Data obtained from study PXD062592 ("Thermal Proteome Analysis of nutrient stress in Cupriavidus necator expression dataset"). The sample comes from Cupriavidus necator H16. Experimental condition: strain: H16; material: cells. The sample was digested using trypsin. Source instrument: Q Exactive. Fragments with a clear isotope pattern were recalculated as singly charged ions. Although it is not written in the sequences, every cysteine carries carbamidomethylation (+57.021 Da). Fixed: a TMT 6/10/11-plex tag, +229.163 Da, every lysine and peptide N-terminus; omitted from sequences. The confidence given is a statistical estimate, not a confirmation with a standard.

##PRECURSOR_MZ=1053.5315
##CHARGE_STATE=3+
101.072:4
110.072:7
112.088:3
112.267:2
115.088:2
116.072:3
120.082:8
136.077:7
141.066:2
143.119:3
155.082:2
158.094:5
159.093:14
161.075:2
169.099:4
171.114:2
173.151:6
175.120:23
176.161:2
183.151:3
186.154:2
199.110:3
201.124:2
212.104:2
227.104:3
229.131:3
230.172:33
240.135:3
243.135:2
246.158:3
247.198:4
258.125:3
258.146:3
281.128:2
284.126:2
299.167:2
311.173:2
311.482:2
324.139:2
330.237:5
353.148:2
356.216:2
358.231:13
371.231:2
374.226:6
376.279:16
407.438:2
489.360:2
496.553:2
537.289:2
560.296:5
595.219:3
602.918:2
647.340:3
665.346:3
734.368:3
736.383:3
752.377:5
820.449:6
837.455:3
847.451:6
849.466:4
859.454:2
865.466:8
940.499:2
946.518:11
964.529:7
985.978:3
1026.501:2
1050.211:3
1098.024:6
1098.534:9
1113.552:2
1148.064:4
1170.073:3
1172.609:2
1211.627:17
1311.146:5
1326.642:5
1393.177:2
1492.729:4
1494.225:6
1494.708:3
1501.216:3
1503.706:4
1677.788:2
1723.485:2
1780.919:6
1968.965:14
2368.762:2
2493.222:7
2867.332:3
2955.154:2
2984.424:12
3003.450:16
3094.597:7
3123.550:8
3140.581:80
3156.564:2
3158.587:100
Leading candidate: no peptide assigned
Neutral mass: 3157.573 Da